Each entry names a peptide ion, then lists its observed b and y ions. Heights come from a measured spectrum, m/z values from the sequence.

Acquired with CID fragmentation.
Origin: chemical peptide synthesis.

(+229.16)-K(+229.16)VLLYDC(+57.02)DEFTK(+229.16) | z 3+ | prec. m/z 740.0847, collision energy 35
294.218 50 b1²⁺
343.752 150 b2²⁺
376.276 210 y1
377.221 50 y4²⁺
400.294 430 b3²⁺
456.836 490 b4²⁺
477.323 350 y2
514.750 10 y6²⁺
538.368 300 b5²⁺
587.428 80 b1
595.881 999 b6²⁺
624.392 370 y3
653.795 20 y8²⁺
675.896 220 b7²⁺
686.497 50 b2
710.337 40 y9²⁺
733.410 190 b8²⁺
753.434 290 y4
797.931 719 b9²⁺
799.581 110 b3
868.461 190 y5
871.465 300 b10²⁺
912.665 170 b4
921.989 120 b11²⁺
1028.492 340 y6
1075.728 70 b5
1143.519 140 y7
1190.755 70 b6
1306.582 100 y8
1419.666 50 y9
1465.812 10 b8
1532.750 10 y10
1631.819 10 y11

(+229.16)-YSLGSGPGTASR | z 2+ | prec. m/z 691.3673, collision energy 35
262.151 30 y2
294.659 10 y6²⁺
333.188 40 y3
366.685 40 y8²⁺
393.234 410 b1
434.236 30 y4
480.266 470 b2
491.257 20 y5
588.310 180 y6
593.350 350 b3
645.331 270 y7
650.371 360 b4
732.363 190 y8
737.403 330 b5
789.385 759 y9
794.425 509 b6
891.477 20 b7
902.469 370 y10
948.499 140 b8
989.501 999 y11
1049.547 180 b9
1120.584 170 b10
1207.616 220 b11

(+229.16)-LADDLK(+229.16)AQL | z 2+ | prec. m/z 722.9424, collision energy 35
343.254 160 b1
414.291 100 b2
529.318 669 b3
557.847 410 b6²⁺
593.366 340 b7²⁺
644.345 889 b4
657.395 999 b8²⁺
688.456 150 y4
757.429 80 b5
801.540 739 y5
916.567 639 y6
1031.593 170 y7
1102.631 320 y8
1114.687 20 b6
1185.724 20 b7

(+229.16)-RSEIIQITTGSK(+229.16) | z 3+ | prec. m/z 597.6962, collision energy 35
301.677 160 b3²⁺
311.192 30 y4²⁺
358.219 50 b4²⁺
361.716 20 y5²⁺
376.276 190 y1
414.761 150 b5²⁺
418.258 20 y6²⁺
463.308 340 y2
473.303 60 b2
478.790 819 b6²⁺
520.329 969 y3
535.332 769 b7²⁺
585.856 999 b8²⁺
602.346 10 b3
621.377 769 y4
636.380 549 b9²⁺
659.893 10 y10²⁺
664.890 160 b10²⁺
708.406 200 b11²⁺
715.430 50 b4
722.425 799 y5
828.514 110 b5
835.509 210 y6
956.573 160 b6
963.567 30 y7
1069.657 90 b7
1170.704 20 b8
1189.735 10 y9

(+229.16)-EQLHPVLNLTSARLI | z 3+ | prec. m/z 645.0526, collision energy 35
245.186 10 y2
359.213 30 b1
369.211 380 b4²⁺
401.287 120 y3
417.737 140 b5²⁺
444.269 10 y8²⁺
467.271 440 b6²⁺
472.324 60 y4
487.271 120 b2
500.811 50 y9²⁺
523.813 440 b7²⁺
550.345 30 y10²⁺
559.356 200 y5
580.835 599 b8²⁺
598.872 659 y11²⁺
600.355 470 b3
637.377 100 b9²⁺
660.404 450 y6
667.401 20 y12²⁺
687.901 30 b10²⁺
731.417 40 b11²⁺
737.414 999 b4
766.935 20 b12²⁺
773.488 200 y7
787.972 10 y14²⁺
834.467 10 b5
844.986 30 b13²⁺
887.531 440 y8
901.528 30 b14²⁺
1000.615 480 y9
1099.683 60 y10
1196.736 180 y11

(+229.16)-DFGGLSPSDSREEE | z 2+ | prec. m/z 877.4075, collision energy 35
345.197 160 b1
474.699 20 y8²⁺
492.266 50 b2
549.287 50 b3
562.247 10 y4
606.308 120 b4
631.778 40 y12²⁺
649.279 999 y5
674.838 100 b11²⁺
719.393 210 b5
739.360 100 b12²⁺
764.306 20 y6
803.881 290 b13²⁺
806.425 310 b6
851.338 10 y7
948.391 170 y8
990.509 30 b8
1035.422 120 y9
1105.536 839 b9
1148.507 30 y10
1192.568 20 b10
1205.528 40 y11
1262.550 80 y12
1409.618 180 y13